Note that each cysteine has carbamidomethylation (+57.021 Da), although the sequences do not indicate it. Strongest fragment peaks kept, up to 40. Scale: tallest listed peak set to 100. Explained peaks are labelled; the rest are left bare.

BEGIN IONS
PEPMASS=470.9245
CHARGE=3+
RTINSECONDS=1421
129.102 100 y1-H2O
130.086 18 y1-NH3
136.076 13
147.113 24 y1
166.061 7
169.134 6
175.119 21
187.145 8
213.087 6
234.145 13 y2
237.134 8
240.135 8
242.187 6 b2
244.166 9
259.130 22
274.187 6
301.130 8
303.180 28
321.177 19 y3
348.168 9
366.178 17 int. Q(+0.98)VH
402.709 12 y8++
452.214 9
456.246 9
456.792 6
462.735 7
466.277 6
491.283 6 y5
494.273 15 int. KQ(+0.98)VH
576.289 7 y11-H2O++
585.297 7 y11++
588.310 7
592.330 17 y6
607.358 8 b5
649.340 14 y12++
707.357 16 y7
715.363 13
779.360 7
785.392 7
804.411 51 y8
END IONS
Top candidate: LKQ(+0.98)VHPDTGISSK
Confidence in the match: very strong
Mods: deamidation on Q3
Calculated mass: 1409.7514 Da
Error: +0.2 ppm
Precursor neutral mass: 1409.752 Da
Residues whose order the peaks leave open: Q3-H5, G9-I10

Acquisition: The sample comes from Homo sapiens. Conditions of this sample: clinical group: histologically normal; time: fetal; material: heart; extract: basic reversed-phase peptide fractionation; method: basic reversed-phase fractionation, LTQ Orbitrap Elite; fraction: 10. Fragment ions were generated by HCD.